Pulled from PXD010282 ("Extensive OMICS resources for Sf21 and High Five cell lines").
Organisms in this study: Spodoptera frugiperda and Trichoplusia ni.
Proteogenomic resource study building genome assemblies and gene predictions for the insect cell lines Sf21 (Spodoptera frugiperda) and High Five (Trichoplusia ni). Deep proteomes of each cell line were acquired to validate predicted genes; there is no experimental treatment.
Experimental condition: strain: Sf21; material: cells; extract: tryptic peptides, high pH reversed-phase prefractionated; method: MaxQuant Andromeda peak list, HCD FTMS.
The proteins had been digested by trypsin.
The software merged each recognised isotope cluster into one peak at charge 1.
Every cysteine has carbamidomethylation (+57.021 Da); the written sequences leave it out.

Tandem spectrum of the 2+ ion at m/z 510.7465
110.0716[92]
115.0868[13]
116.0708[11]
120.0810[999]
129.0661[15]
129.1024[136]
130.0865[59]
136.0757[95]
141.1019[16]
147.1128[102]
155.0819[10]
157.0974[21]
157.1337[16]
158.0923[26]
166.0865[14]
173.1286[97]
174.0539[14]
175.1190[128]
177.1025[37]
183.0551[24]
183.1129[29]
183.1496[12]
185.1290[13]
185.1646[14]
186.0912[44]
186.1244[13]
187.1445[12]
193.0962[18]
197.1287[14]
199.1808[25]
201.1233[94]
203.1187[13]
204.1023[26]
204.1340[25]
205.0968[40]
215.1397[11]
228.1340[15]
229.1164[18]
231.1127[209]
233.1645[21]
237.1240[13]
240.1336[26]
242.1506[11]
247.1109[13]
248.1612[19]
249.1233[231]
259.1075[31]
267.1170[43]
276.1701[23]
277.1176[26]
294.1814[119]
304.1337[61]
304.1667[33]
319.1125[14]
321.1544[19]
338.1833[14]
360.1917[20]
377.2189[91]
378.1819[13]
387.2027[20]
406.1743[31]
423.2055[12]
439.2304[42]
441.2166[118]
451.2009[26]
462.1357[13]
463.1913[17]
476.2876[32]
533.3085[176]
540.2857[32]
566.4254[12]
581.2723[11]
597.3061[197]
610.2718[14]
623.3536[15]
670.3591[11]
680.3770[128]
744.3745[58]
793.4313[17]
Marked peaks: y1 +K = 147.1128 | y2 +F = 294.1814 | y3 +M[+15.9949] = 441.2166 | y4 +V = 540.2857 | y5 +G = 597.3061 | y6 +F = 744.3745 | b2 +EF = 277.1176 | y1-H2O = 129.1024 | y1-NH3 = 130.0865 | y2-H2O = 276.1701 | y3-CH4SO = 377.2189 | y3-H2O = 423.2055 | y4-CH4SO = 476.2876 | y5-CH4SO = 533.3085 | y6-CH4SO = 680.3770 | b2-H2O = 259.1075 | b3-H2O = 406.1743 | a2 = 249.1233 | internal GV = 157.0974 | internal FG-CO = 177.1025 | internal FG = 205.0968 | internal VM[+15.9949] = 247.1109 | internal GVM[+15.9949] = 304.1337 | internal FGV = 304.1667 | internal FGVM[+15.9949] = 451.2009 | F immonium = 120.0810
Leading candidate: EFFGVM[+15.9949]FK 99%
PTMs: oxidation on M6 | Chemical formula: C50H69N9O12S | Error: -0.2 ppm | Explained intensity: 64% | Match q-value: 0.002 | Observed mass: 1019.478 Da | Order taken from the database: E1-F2